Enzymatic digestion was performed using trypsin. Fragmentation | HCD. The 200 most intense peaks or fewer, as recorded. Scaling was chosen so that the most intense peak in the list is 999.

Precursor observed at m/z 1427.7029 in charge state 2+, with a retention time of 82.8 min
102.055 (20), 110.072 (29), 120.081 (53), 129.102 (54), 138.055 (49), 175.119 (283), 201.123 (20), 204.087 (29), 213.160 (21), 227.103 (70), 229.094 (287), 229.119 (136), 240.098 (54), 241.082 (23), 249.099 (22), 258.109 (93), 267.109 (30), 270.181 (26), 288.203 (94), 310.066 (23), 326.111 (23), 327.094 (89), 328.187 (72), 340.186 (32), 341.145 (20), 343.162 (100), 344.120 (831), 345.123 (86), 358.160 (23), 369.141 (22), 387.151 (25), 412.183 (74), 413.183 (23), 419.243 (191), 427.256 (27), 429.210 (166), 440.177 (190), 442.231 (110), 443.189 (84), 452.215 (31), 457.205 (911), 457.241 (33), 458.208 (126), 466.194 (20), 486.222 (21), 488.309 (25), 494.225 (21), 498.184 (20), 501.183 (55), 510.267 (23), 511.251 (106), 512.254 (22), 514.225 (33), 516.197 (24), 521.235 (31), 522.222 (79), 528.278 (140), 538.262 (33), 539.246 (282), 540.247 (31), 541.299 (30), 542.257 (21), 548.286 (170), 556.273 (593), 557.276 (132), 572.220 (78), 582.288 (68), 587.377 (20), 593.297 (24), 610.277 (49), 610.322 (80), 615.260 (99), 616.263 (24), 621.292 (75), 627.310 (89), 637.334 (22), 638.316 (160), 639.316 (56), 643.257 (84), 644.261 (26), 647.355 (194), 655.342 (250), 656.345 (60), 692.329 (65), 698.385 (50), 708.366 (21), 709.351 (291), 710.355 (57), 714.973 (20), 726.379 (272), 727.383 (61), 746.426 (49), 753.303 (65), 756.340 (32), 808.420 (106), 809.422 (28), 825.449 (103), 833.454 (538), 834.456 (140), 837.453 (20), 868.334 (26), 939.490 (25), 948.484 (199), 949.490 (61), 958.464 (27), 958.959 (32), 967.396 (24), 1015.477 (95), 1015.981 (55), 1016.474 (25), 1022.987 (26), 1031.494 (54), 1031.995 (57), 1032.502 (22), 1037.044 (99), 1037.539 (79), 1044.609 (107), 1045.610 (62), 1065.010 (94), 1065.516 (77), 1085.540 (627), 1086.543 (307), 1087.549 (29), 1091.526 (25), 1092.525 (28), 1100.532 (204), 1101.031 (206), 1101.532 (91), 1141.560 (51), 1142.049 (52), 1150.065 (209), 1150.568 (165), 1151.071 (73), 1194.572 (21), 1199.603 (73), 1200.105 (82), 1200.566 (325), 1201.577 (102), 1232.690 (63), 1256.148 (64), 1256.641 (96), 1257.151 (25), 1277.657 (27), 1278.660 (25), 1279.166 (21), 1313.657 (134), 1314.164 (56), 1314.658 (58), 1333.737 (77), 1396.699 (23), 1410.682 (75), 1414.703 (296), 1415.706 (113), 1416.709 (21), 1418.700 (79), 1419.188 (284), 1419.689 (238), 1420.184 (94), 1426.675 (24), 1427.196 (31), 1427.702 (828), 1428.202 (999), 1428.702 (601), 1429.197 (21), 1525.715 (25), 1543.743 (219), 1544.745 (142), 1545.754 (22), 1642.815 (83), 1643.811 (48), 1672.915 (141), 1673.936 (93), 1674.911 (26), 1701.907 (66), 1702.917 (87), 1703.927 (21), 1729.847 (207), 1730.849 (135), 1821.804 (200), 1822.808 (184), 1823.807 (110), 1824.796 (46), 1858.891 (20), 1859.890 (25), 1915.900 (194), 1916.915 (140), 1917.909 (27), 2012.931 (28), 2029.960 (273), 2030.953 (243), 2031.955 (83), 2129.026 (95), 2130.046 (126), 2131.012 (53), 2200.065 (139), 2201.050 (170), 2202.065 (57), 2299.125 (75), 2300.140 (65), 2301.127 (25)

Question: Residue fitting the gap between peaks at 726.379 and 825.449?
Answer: A gap of 99.070 fits valine (V), residue mass 99.068.

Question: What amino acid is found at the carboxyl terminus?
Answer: R (arginine).

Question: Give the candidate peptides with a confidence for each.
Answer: NNDLVVAVNGESVETLDHDSVVEMIR
Match confidence: 99%

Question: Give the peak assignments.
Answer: 1428.202: parent^2 isotope, 457.205: b4, 344.120: b3, 1427.702: parent^2, 1085.540: y9, 1428.702: parent^2 2nd isotope, 556.273: b5, 833.454: y7, 1200.566: y10, 1086.543: y9 isotope, 1414.703: y12, 709.351: b7-NH3, 229.094: b2, 1419.188: parent-NH3^2, 175.119: y1, 539.246: b5-NH3, 2029.960: y18, 726.379: b7, 655.342: b6, 2030.953: y18 isotope, 1419.689: parent-NH3^2 isotope, 1543.743: y13, 1150.065: y21^2, 1729.847: y15, 1101.031: y20^2 isotope, 1100.532: y20^2, 948.484: y8, 647.355: y5, 1915.900: y17, 419.243: y3, 440.177: b4-NH3, 2201.050: y20 isotope, 548.286: y4, 429.210: a4, 1150.568: y21^2 isotope, 638.316: b6-NH3, 1544.745: y13 isotope, 528.278: a5, 834.456: y7 isotope, 1916.915: y17 isotope, 2200.065: y20, 229.119: internal-DL, 1730.849: y15 isotope, 1313.657: y11, 557.276: b5 isotope, 458.208: b4 isotope, 2130.046: y19 isotope, 1415.706: y12 isotope, 442.231: internal-NDLV, 808.420: b8-NH3, 825.449: b8, 1201.577: y10 isotope, 343.162: internal-NDL, 1256.641: y23^2 isotope, 2129.026: y19, 1015.477: y18^2, 1420.184: parent-NH3^2 2nd isotope, 1065.010: y19^2, 288.203: y2, 1101.532: y20^2 2nd isotope, 327.094: b3-NH3, 345.123: b3 isotope, 1642.815: y14, 2031.955: y18 2nd isotope, 1200.105: y22^2 isotope, 1418.700: parent-H2O^2, 1065.516: y19^2 isotope, 2299.125: y21, 1199.603: y22^2, 1151.071: y21^2 2nd isotope, 328.187: internal-DLV, 2300.140: y21 isotope, 1256.148: y23^2, 949.490: y8 isotope, 727.383: b7 isotope, 656.345: b6 isotope, 1314.658: y11 isotope, 2202.065: y20 2nd isotope, 710.355: b7-NH3 isotope, 639.316: b6-NH3 isotope, 1015.981: y18^2 isotope, 1141.560: y21-NH3^2, 698.385: a7, 746.426: y6, 1643.811: y14 isotope, 538.262: b5-H2O, 958.959: y17^2 isotope, 540.247: b5-NH3 isotope, 110.072: H immonium, 1087.549: y9 2nd isotope, 809.422: b8-NH3 isotope, 2012.931: y18-NH3, 427.256: internal-DLVV, 1917.909: y17 2nd isotope, 958.464: y17^2, 270.181: internal-VVA, 1257.151: y23^2 2nd isotope, 2301.127: y21 2nd isotope, 1091.526: y20-H2O^2, 1859.890: y16 isotope, 1016.474: y18^2 2nd isotope, 939.490: b9, 1396.699: y12-H2O, 326.111: b3-H2O, 637.334: b6-H2O, 1545.754: y13 2nd isotope, 213.160: internal-LV, 1429.197: parent^2 3rd isotope, 1194.572: b12-H2O, 1416.709: y12 2nd isotope, 708.366: b7-H2O, 102.055: E immonium, 201.123: internal-DL-CO, 1858.891: y16

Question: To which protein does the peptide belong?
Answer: Na(+)/H(+) exchange regulatory cofactor NHE-RF3 (PDZK1, Q5T2W1), residues 284 to 309 (shared; other genes: 1).